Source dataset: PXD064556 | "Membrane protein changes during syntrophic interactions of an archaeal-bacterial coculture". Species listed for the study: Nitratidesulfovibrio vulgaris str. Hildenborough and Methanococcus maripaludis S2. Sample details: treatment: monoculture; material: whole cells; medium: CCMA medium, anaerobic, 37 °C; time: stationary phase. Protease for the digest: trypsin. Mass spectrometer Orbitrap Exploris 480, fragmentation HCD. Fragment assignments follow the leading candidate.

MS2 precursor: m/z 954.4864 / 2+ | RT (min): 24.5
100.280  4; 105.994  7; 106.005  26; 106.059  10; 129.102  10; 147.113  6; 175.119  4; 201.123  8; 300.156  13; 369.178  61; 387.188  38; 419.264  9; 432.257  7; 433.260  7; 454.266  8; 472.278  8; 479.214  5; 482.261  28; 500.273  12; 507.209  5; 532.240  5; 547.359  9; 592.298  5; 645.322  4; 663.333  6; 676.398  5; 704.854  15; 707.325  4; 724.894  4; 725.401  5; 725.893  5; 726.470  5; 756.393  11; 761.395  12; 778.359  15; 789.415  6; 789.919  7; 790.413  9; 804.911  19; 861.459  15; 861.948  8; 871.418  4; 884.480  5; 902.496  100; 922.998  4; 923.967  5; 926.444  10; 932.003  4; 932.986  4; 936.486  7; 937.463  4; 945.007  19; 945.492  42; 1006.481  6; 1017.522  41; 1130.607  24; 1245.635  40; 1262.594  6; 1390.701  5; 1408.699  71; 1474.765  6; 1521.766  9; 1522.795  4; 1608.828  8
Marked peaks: y1 +K 147.113 | y4 +SGK 419.264 | y5 +K 547.359 | y6 +E 676.398 | y8 +PE 902.496 | y9 +D 1017.522 | y10 +I 1130.607 | y11 +D 1245.635 | y12 +Y 1408.699 | y12^2+ 704.854 | y13^2+ +I 761.395 | y14 +S 1608.828 | y14^2+ 804.911 | y15^2+ +I 861.459 | b3 +ADI 300.156 | b4 +S 387.188 | b5 +I 500.273 | b6 +Y 663.333 | b7 +D 778.359 | b9 +ID 1006.481 | y1-H2O 129.102 | y8-H2O 884.480 | y12-H2O 1390.701 | b4-H2O 369.178 | b5-H2O 482.261 | b6-H2O 645.322 | a5 472.278 | int IS 201.123 | int SIYD 479.214 | int YDID 507.209
Call: ADISIYDIDPEEKSGKK (prob. 99%)
Calculated mass: 1906.9524 Da
Mass error: +3.1 ppm
Matched intensity: 69%
Bond coverage: 12 of 16
Protein: Tungsten containing formylmethanofuran dehydrogenase, subunit A (fwdA, Q6LXU8)
Protein's organism: Methanococcus maripaludis
Precursor neutral mass: 1906.958 Da
Residues whose order the peaks leave open: A1-D2, P10-E11, S14-K16